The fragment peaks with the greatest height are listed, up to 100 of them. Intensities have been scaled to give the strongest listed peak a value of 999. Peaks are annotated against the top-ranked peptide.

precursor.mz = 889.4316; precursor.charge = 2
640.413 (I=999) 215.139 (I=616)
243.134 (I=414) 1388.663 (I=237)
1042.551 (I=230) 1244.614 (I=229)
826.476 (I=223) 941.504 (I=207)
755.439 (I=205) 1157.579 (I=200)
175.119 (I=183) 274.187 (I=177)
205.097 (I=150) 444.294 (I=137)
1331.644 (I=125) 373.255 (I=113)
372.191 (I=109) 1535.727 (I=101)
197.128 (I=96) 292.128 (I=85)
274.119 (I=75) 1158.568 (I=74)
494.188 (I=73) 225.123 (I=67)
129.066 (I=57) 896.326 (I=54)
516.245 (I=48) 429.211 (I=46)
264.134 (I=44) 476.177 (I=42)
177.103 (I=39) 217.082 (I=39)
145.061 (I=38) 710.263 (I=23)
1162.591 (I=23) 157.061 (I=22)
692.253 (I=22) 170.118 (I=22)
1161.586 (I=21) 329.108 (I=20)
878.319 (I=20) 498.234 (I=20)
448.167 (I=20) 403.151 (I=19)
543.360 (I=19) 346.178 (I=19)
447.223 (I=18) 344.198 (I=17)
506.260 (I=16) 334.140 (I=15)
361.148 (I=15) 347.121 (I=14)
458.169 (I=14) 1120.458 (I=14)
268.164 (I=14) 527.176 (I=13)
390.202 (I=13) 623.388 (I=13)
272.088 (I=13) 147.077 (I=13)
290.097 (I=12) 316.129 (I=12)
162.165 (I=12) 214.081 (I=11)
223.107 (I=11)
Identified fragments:
175.119 → y(1)
274.187 → y(2)
373.255 → y(3)
444.294 → y(4)
543.360 → y(5)
640.413 → y(6)
755.439 → y(7)
826.476 → y(8)
941.504 → y(9)
1042.551 → y(10)
1157.579 → y(11)
1244.614 → y(12)
1331.644 → y(13)
1388.663 → y(14)
1535.727 → y(15)
243.134 → b(2)
390.202 → b(3)
447.223 → b(4)
623.388 → y(6)-NH3
225.123 → b(2)-H2O
372.191 → b(3)-H2O
429.211 → b(4)-H2O
516.245 → b(5)-H2O
215.139 → a(2)
145.061 → GS internal
177.103 → FG-CO internal
197.128 → PV internal
205.097 → FG internal
217.082 → DT internal
268.164 → PVA internal
272.088 → SSD-H2O internal
274.119 → FGS-H2O internal
290.097 → SSD internal
292.128 → FGS internal
347.121 → GSSD internal
First choice: EIFGSSDTDADPVAVVR, near certain, 99%
Modified residues: none | Monoisotopic mass: 1776.8530 Da | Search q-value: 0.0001 | Protein match: tRNA-dihydrouridine(20/20a) synthase (dusA, Q8X5V6) | Observed mass: 1776.849 Da | Residues whose order the peaks leave open: E1-I2

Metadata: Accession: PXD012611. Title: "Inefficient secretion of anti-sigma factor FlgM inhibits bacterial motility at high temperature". The sample was taken from Escherichia coli. The study compares the proteome and transcriptome of Escherichia coli grown at 37°C and at febrile 42°C to explain why motility drops at high temperature. Proteomes were measured by data-independent acquisition, with a project-specific spectral library built from a pooled peptide sample split into high-pH fractions. Recorded for this sample: run type: fraction series; material: cells; pool: peptides of all growth temperatures (37°C and 42°C); extract: high pH reversed-phase peptide fraction. The protein sample was treated with trypsin for digestion. The spectra were recorded on Q Exactive.